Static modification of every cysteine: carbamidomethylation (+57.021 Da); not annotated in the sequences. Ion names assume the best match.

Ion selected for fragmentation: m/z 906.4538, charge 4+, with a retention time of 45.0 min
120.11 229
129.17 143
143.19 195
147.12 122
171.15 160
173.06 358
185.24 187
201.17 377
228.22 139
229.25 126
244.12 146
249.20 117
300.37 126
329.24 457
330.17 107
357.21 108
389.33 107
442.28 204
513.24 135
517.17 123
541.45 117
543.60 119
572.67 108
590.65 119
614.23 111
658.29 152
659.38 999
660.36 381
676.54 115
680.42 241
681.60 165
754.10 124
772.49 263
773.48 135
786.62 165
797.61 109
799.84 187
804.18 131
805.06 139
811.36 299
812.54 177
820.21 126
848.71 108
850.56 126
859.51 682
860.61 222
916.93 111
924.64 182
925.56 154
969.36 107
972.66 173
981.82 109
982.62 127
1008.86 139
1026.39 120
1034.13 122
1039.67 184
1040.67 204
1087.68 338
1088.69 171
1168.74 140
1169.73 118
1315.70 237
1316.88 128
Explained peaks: 659.38 y6; 859.51 y8; 329.24 b3; 660.36 y6 13C; 201.17 b2; 173.06 a2; 1087.68 y10; 811.36 b15²⁺; 772.49 y7; 1315.70 y12; 860.61 y8 13C; 442.28 b4; 924.64 b17-H2O²⁺; 972.66 y9; 1088.69 y10 13C; 129.17 y1-H2O; 773.48 y7 13C; 1316.88 y12 13C; 147.12 y1; 1034.13 b19²⁺
Peptide call: TVQLNTSANNDVQVHMLSNIQDIDISLPSQEAK - highly likely
Elemental formula: C152H252N44O56S
Precursor mass error: -2.3 ppm
Share of listed intensity explained: 49%
Backbone bonds with an ion: 12 of 32
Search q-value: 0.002
Protein: Flagellar P-ring protein (flgI, P57426)
Residues: 226-258
Neutral mass: 3621.786 Da
Stretches of unproven order: T1-V2, N5-H15, M16-N19, I20-Q21, D22-I23, P28-A32

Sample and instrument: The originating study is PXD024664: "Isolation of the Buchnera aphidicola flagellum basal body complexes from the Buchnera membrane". Sample species: Buchnera aphidicola str. APS (Acyrthosiphon pisum). Conditions of this sample: strain: APS (symbiont of Acyrthosiphon pisum); material: Buchnera cells isolated from pea aphids; host: Acyrthosiphon pisum line LSR1, 4th instar. The protease used was trypsin. Instrument used: Orbitrap Fusion. Fragment tolerance: 0.5 m/z.